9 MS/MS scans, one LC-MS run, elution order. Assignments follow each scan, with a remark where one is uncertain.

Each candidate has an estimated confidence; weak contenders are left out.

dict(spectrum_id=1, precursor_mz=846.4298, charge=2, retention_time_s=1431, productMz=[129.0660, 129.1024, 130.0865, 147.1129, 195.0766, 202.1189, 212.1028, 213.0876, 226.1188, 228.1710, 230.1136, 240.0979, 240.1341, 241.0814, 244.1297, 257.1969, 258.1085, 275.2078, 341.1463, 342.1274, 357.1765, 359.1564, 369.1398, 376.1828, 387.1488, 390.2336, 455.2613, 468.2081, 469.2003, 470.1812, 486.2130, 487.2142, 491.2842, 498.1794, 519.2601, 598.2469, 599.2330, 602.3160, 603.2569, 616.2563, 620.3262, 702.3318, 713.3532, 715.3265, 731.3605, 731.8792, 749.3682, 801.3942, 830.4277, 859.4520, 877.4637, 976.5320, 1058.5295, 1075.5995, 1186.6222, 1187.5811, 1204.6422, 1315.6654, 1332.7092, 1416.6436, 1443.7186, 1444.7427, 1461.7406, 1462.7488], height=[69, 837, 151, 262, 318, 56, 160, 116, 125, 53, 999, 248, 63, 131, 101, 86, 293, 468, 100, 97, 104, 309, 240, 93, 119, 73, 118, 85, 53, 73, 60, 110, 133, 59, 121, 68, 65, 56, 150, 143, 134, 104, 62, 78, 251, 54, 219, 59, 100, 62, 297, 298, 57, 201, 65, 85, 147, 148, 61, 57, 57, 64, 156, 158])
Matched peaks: 147.1129 is y1 +K | 275.2078 is y2 +K | 390.2336 is y3 +D | 491.2842 is y4 +T | 620.3262 is y5 +E | 749.3682 is y6 +E | 877.4637 is y7 +K | 976.5320 is y8 +V | 1075.5995 is y9 +V | 1204.6422 is y10 +E | 1332.7092 is y11 +Q | 1461.7406 is y12 +E | 230.1136 is b2 +TQ | 359.1564 is b3 +E | 487.2142 is b4 +Q | 616.2563 is b5 +E | 715.3265 is b6 +V | 1416.6436 is b12 | 129.1024 is y1-H2O | 130.0865 is y1-NH3 | 257.1969 is y2-H2O | 602.3160 is y5-H2O | 731.3605 is y6-H2O | 859.4520 is y7-H2O | 1186.6222 is y10-H2O | 1315.6654 is y11-NH3 | 212.1028 is b2-H2O | 213.0876 is b2-NH3 | 341.1463 is b3-H2O | 342.1274 is b3-NH3 | 469.2003 is b4-H2O | 598.2469 is b5-H2O | 599.2330 is b5-NH3 | 202.1189 is a2 | 228.1710 is VK internal | 240.0979 is QE-H2O internal | 244.1297 is DK internal | 258.1085 is QE internal | 357.1765 is QEV internal | 369.1398 is EQE-H2O internal | 387.1488 is EQE internal | 1462.7488 is y12 iso1
Peptide candidates:
* TQEQEVVKEETDKK at M+1	secure, 99%
PTMs: none
Precursor neutral mass: 1690.845 Da (M+1 peak)
Order not fixed by the main ion series: T1-Q2

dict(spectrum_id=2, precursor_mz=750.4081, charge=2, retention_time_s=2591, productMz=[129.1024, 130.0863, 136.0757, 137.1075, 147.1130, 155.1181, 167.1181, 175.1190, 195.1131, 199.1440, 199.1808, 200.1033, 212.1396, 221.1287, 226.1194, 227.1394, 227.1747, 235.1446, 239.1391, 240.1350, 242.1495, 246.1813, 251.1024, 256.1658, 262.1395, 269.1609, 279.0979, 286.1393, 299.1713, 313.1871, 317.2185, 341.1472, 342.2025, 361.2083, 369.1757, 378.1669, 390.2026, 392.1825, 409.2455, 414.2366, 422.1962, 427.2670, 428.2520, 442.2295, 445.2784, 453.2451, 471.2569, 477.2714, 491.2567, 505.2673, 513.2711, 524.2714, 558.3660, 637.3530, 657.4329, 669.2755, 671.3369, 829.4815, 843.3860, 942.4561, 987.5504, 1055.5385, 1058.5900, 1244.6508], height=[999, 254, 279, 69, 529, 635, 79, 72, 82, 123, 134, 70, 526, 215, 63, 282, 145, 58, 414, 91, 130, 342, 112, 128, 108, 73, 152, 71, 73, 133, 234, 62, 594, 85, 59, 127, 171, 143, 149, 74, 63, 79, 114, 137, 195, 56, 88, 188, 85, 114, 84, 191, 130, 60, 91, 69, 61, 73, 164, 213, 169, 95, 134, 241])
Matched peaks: 147.1130 is y1 +K | 246.1813 is y2 +V | 317.2185 is y3 +A | 445.2784 is y4 +Q | 558.3660 is y5 +I | 657.4329 is y6 +V | 829.4815 is y8 +GD | 987.5504 is y10 +GT | 1058.5900 is y11 +A | 1244.6508 is y13 +GE | 256.1658 is b2 +(+26)-TK | 313.1871 is b3 +G | 442.2295 is b4 +E | 513.2711 is b5 +A | 671.3369 is b7 +GT | 843.3860 is b9 +GD | 422.1962 is b9²⁺ | 942.4561 is b10 +V | 1055.5385 is b11 +I | 129.1024 is y1-H2O | 130.0863 is y1-NH3 | 427.2670 is y4-H2O | 428.2520 is y4-NH3 | 239.1391 is b2-NH3 | 414.2366 is a4 | 299.1713 is QAV internal
Peptide candidates:
* (+26)-TKGEAGTGDVIQAVK	probable, 85%
* none of these	outside chance, 15%
PTMs: an acetaldehyde adduct on the N-terminus
Precursor mass error: +1.7 ppm
Precursor neutral mass: 1498.802 Da
Order not fixed by the main ion series: T1-K2, G6-T7, G8-D9

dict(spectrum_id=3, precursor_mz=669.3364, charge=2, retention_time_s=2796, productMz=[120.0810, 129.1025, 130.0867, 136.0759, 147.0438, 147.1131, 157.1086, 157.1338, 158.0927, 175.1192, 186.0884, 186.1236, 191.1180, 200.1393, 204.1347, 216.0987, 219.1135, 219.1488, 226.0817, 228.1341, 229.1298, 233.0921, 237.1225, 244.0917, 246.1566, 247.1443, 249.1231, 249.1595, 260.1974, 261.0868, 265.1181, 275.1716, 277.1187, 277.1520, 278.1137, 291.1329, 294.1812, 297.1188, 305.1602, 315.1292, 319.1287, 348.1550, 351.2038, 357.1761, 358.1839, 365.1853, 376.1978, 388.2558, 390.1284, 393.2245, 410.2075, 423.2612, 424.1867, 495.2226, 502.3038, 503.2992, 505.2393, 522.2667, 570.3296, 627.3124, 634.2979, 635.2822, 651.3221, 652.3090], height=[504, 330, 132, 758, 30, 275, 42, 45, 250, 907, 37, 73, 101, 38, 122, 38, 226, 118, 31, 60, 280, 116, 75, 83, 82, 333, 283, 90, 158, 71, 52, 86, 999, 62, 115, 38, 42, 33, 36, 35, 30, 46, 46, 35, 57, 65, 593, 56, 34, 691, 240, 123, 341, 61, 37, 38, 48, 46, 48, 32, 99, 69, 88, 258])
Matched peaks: 147.1131 is y1 +K | 204.1347 is y2 +G | 275.1716 is y3 +A | 388.2558 is y4 +L | 502.3038 is y5 +N | 278.1137 is b2 +YN | 129.1025 is y1-H2O | 130.0867 is y1-NH3 | 186.1236 is y2-H2O | 261.0868 is b2-NH3 | 390.1284 is b3-NH3 | 136.0759 is imm. Y
Peptide candidates:
* YNEANELNLAGK at M+2	favoured, 80%
* none of these	outside chance, 20%
Precursor neutral mass: 1336.658 Da (M+2 peak)

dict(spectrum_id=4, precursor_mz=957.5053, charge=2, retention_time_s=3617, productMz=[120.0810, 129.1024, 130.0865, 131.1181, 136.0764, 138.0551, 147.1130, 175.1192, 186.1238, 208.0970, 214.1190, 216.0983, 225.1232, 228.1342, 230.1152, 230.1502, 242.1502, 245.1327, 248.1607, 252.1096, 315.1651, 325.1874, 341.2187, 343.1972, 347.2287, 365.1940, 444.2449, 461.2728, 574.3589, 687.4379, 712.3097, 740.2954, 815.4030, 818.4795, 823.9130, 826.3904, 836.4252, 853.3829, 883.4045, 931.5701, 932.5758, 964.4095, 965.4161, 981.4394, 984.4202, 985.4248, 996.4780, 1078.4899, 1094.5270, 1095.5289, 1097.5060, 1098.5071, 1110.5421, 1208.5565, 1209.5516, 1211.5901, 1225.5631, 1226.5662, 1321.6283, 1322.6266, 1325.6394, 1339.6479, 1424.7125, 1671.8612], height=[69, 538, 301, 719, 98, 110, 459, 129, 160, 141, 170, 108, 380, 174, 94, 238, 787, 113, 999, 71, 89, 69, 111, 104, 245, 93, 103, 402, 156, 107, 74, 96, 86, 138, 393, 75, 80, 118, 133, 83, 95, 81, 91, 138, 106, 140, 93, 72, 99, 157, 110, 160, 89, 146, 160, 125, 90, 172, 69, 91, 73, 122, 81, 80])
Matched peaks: 147.1130 is y1 +K | 248.1607 is y2 +T | 347.2287 is y3 +V | 461.2728 is y4 +N | 574.3589 is y5 +I | 687.4379 is y6 +L | 818.4795 is y7 +M | 931.5701 is y8 +L | 242.1502 is b2 +LQ | 343.1972 is b3 +T | 981.4394 is b9 | 1094.5270 is b10 +L | 1225.5631 is b11 +M | 129.1024 is y1-H2O | 130.0865 is y1-NH3 | 230.1502 is y2-H2O | 444.2449 is y4-NH3 | 225.1232 is b2-NH3 | 325.1874 is b3-H2O | 964.4095 is b9-NH3 | 1321.6283 is b12-NH3 | 823.9130 is b15-H2O²⁺ | 186.1238 is NV-CO internal | 214.1190 is NV internal | 216.0983 is TN internal | 228.1342 is IN internal | 230.1152 is QT internal | 245.1327 is LM internal | 252.1096 is NH internal | 315.1651 is NVT internal | 341.2187 is LIN internal | 365.1940 is NHL internal | 932.5758 is y8 iso1 | 965.4161 is b9-NH3 iso1 | 1095.5289 is b10 iso1 | 1226.5662 is b11 iso1 | 1322.6266 is b12-NH3 iso1
Peptide candidates:
* LQTNGTDNHLMLINVTK at M+2	secure, 99%
PTMs: none
Precursor neutral mass: 1912.996 Da (M+2 peak)
Order not fixed by the main ion series: L1-Q2, N4-H9

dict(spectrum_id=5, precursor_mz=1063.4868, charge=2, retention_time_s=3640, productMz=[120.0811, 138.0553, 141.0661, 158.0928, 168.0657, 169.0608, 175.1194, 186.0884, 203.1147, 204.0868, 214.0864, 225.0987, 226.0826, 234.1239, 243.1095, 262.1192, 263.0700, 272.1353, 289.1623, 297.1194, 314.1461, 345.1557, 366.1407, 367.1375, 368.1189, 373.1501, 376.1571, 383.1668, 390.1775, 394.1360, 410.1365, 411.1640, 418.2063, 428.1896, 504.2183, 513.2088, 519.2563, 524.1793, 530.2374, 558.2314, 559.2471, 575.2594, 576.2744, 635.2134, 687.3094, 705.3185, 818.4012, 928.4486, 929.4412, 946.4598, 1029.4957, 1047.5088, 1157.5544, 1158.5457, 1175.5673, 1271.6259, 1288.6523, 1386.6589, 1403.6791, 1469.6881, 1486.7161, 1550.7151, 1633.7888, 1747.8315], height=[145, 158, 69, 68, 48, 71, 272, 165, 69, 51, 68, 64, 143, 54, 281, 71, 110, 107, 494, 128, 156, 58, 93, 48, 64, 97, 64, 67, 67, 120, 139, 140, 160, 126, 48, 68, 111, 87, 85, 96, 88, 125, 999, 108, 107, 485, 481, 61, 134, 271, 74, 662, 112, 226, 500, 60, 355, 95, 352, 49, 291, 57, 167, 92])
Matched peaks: 175.1194 is y1 +R | 289.1623 is y2 +N | 418.2063 is y3 +E | 519.2563 is y4 +T | 576.2744 is y5 +G | 705.3185 is y6 +E | 818.4012 is y7 +L | 946.4598 is y8 +Q | 1047.5088 is y9 +T | 1175.5673 is y10 +Q | 1288.6523 is y11 +L | 1403.6791 is y12 +D | 1550.7151 is y13 +M(ox) | 186.0884 is b2 +AN | 314.1461 is b3 +Q | 428.1896 is b4 +N | 575.2594 is b5 +F | 272.1353 is y2-NH3 | 559.2471 is y5-NH3 | 687.3094 is y6-H2O | 928.4486 is y8-H2O | 929.4412 is y8-NH3 | 1029.4957 is y9-H2O | 1157.5544 is y10-H2O | 1158.5457 is y10-NH3 | 1271.6259 is y11-NH3 | 1386.6589 is y12-NH3 | 1486.7161 is y13-CH4SO | 1633.7888 is y14-CH4SO | 1747.8315 is y15-CH4SO | 169.0608 is b2-NH3 | 297.1194 is b3-NH3 | 411.1640 is b4-NH3 | 558.2314 is b5-NH3 | 158.0928 is a2 | 234.1239 is NF-CO internal | 243.1095 is NQ internal | 262.1192 is NF internal | 263.0700 is M(ox)D internal | 376.1571 is M(ox)DL internal | 390.1775 is QNF internal | 410.1365 is FM(ox)D internal | 504.2183 is NQNF internal | 524.1793 is NFM(ox)D internal | 120.0811 is imm. F
Peptide candidates:
* ANQNFM(ox)DLQTQLEGTENR at M+1	secure, 99%
PTMs: oxidation on M6
Precursor neutral mass: 2124.959 Da (M+1 peak)
Order not fixed by the main ion series: A1-N2

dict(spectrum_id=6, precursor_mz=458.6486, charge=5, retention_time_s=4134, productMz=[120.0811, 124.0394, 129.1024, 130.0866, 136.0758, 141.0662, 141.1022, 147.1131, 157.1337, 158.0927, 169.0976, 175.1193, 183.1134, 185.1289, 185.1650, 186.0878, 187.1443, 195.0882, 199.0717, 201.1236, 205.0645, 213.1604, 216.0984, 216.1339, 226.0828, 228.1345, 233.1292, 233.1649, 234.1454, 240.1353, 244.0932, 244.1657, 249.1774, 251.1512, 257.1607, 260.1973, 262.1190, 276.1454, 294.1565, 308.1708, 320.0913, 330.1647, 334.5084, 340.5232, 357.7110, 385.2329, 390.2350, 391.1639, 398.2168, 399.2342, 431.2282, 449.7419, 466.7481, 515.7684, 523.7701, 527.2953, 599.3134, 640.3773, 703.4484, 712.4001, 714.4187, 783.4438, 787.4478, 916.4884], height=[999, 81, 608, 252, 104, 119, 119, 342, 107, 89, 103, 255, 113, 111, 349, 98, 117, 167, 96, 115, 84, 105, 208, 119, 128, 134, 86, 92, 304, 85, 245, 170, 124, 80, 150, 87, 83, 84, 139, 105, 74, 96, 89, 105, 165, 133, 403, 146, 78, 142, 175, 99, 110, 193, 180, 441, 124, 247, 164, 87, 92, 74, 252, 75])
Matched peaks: 147.1131 is y1 +K | 234.1454 is y2 +S | 390.2350 is y4 +GV | 527.2953 is y5 +H | 640.3773 is y6 +L | 787.4478 is y7 +F | 916.4884 is y8 +E | 515.7684 is y9²⁺ +N | 129.1024 is b2²⁺ +KK | 714.4187 is b7 | 357.7110 is b7²⁺ | 431.2282 is b8²⁺ +M(ox) | 466.7481 is b9²⁺ +A | 523.7701 is b10²⁺ +N | 130.0866 is y1-NH3 | 216.1339 is y2-H2O | 449.7419 is y8-H2O²⁺ | 158.0927 is AN-CO internal | 185.1650 is VL-CO internal | 186.0878 is AN internal | 195.0882 is HG internal | 205.0645 is GM(ox) internal | 213.1604 is VL internal | 216.0984 is NE-CO internal | 226.0828 is NE-H2O internal | 228.1345 is LN internal | 244.0932 is NE internal | 251.1512 is LH internal | 294.1565 is HGV internal | 308.1708 is LHG internal | 320.0913 is DGM(ox) internal | 330.1647 is TLD internal | 391.1639 is NEF internal | 398.2168 is FLH internal | 120.0811 is imm. F
Peptide candidates:
* KKATLDGM(ox)ANVLNEFLHGVSK at M+1	secure, 99%
PTMs: oxidation on M8
Precursor neutral mass: 2288.207 Da (M+1 peak)
Order not fixed by the main ion series: A3-G7, V11-L12, G18-V19

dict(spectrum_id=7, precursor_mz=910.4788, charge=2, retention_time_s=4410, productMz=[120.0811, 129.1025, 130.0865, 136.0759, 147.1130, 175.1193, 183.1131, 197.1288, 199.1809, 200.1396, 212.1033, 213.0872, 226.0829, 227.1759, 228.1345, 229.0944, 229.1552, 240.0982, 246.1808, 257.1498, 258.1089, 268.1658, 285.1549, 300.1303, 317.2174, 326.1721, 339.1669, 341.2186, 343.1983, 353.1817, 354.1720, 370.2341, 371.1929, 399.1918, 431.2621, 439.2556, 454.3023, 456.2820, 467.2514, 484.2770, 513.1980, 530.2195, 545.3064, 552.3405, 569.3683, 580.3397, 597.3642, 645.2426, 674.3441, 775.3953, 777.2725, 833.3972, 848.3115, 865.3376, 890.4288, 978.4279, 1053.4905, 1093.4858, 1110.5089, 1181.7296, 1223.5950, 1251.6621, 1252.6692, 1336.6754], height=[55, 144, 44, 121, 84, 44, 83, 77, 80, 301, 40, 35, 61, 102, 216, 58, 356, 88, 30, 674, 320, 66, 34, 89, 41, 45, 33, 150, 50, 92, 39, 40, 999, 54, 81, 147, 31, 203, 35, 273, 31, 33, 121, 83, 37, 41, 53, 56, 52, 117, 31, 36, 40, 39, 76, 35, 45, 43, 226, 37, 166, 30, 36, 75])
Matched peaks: 147.1130 is y1 +K | 246.1808 is y2 +V | 317.2174 is y3 +A | 431.2621 is y4 +N | 545.3064 is y5 +N | 674.3441 is y6 +E | 775.3953 is y7 +T | 890.4288 is y8 +D | 1053.4905 is y9 +Y | 1110.5089 is y10 +G | 1223.5950 is y11 +L | 1336.6754 is y12 +I | 257.1498 is b2 +IE(me) | 371.1929 is b3 +N | 484.2770 is b4 +I | 597.3642 is b5 +I | 129.1025 is y1-H2O | 130.0865 is y1-NH3 | 1093.4858 is y10-NH3 | 353.1817 is b3-H2O | 354.1720 is b3-NH3 | 467.2514 is b4-NH3 | 580.3397 is b5-NH3 | 229.1552 is a2 | 343.1983 is a3 | 456.2820 is a4 | 569.3683 is a5 | 199.1809 is II-CO internal | 200.1396 is NI-CO internal | 227.1759 is II internal | 228.1345 is NI internal | 229.0944 is NN internal | 240.0982 is E(me)N-H2O internal | 258.1089 is E(me)N internal | 285.1549 is NAV internal | 300.1303 is NNA internal | 341.2186 is NII internal | 454.3023 is NIIL internal | 136.0759 is imm. Y
Peptide candidates:
* IE(me)NIILGYDTENNAVK	probable, 90%
PTMs: methylation on E2
Precursor mass error: +3.7 ppm
Precursor neutral mass: 1818.943 Da
Order not fixed by the main ion series: I1-E2

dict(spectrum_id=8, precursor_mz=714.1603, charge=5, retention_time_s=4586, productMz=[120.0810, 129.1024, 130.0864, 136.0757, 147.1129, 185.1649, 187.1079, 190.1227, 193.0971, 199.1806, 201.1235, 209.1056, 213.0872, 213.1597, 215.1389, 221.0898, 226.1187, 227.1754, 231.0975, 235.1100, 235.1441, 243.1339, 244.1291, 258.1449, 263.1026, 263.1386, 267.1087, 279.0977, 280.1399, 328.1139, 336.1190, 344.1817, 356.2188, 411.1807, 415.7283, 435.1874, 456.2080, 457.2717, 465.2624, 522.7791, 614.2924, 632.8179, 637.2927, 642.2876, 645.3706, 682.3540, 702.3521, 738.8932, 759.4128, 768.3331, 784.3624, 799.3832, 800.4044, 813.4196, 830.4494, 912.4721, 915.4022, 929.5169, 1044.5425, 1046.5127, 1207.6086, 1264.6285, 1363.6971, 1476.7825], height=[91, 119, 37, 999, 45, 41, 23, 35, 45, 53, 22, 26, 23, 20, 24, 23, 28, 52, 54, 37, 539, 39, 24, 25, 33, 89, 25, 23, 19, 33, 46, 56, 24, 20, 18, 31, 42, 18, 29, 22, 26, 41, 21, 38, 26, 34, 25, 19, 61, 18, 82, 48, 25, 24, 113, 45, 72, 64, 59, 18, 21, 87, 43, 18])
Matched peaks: 147.1129 is y1 +K | 645.3706 is y5 | 759.4128 is y6 +N | 830.4494 is y7 +A | 415.7283 is y7²⁺ | 929.5169 is y8 +V | 465.2624 is y8²⁺ | 1044.5425 is y9 +D | 522.7791 is y9²⁺ | 1207.6086 is y10 +Y | 1264.6285 is y11 +G | 632.8179 is y11²⁺ | 1363.6971 is y12 +V | 682.3540 is y12²⁺ | 1476.7825 is y13 +I | 738.8932 is y13²⁺ | 263.1386 is b2 +YV | 129.1024 is y1-H2O | 130.0864 is y1-NH3 | 258.1449 is y2-H2O | 813.4196 is y7-NH3 | 235.1441 is a2 | 185.1649 is IV-CO internal | 199.1806 is LI-CO internal | 209.1056 is HA internal | 213.0872 is PD internal | 213.1597 is IV internal | 215.1389 is IE-CO internal | 227.1754 is LI internal | 231.0975 is TE internal | 235.1100 is FD-CO internal | 243.1339 is IE internal | 244.1291 is DK internal | 263.1026 is FD internal | 267.1087 is EH internal | 279.0977 is YD internal | 280.1399 is HAA internal | 328.1139 is PDD internal | 336.1190 is GYD internal | 344.1817 is TEL internal | 356.2188 is ELI internal | 411.1807 is HAAM internal | 435.1874 is VGYD internal | 456.2080 is PDDK internal | 120.0810 is imm. F | 136.0757 is imm. Y
Peptide candidates:
* YVFDIEHAAMPDDKTELIIVGYDVANNRVEK at M+2	probable, 90%
PTMs: none
Precursor neutral mass: 3565.765 Da (M+2 peak)
Order not fixed by the main ion series: Y1-V2, F3-I18, N27-E30

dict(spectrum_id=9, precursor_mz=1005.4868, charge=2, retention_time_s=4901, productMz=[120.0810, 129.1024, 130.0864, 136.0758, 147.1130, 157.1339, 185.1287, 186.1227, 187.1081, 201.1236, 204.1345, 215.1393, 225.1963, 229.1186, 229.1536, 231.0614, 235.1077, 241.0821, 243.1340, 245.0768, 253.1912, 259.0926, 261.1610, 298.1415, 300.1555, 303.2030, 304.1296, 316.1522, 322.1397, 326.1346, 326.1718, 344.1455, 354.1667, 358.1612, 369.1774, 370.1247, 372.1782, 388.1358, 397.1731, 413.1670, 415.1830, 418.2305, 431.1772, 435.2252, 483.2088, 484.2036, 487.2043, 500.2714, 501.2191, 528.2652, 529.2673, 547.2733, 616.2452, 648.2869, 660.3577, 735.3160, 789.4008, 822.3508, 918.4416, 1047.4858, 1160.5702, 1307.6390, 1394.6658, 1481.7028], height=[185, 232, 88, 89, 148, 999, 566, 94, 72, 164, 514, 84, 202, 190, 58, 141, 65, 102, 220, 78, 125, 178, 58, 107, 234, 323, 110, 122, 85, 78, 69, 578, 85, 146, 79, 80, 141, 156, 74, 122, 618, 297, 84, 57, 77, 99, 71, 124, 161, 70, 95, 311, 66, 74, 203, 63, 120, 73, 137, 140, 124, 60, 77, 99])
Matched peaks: 147.1130 is y1 +K | 204.1345 is y2 +G | 303.2030 is y3 +V | 418.2305 is y4 +D | 547.2733 is y5 +E | 660.3577 is y6 +I | 789.4008 is y7 +E | 918.4416 is y8 +E | 1047.4858 is y9 +E | 1160.5702 is y10 +L | 1307.6390 is y11 +F | 1394.6658 is y12 +S | 1481.7028 is y13 +S | 185.1287 is b2 +AI | 300.1555 is b3 +D | 415.1830 is b4 +D | 528.2652 is b5 +L | 129.1024 is y1-H2O | 130.0864 is y1-NH3 | 186.1227 is y2-H2O | 187.1081 is y2-NH3 | 529.2673 is y5-H2O | 397.1731 is b4-H2O | 157.1339 is a2 | 500.2714 is a5 | 201.1236 is LS internal | 215.1393 is LE-CO internal | 229.1186 is ID internal | 231.0614 is DD internal | 235.1077 is SF internal | 241.0821 is EE-H2O internal | 243.1340 is LE internal | 245.0768 is ED internal | 259.0926 is EE internal | 261.1610 is FL internal | 298.1415 is DLS-H2O internal | 304.1296 is SSF-H2O internal | 316.1522 is DLS internal | 322.1397 is SSF internal | 344.1455 is IDD internal | 354.1667 is LEE-H2O internal | 358.1612 is IED internal | 370.1247 is EEE-H2O internal | 372.1782 is LEE internal | 388.1358 is EEE internal | 431.1772 is DDLS internal | 435.2252 is LSSF internal | 487.2043 is EIED internal | 501.2191 is LEEE internal | 120.0810 is imm. F
Peptide candidates:
* AIDDLSSFLEEEIEDVGK at M+1	secure, 99%
PTMs: none
Precursor neutral mass: 2008.959 Da (M+1 peak)
Order not fixed by the main ion series: A1-I2

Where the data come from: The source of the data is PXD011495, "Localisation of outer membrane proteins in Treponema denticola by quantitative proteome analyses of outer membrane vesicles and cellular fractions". The biological source of the sample is Treponema denticola ATCC 35405. Sample details: strain: ATCC 35405. Digestion was done with trypsin. The mass spectrometer used was Q Exactive, with HCD as the fragmentation method.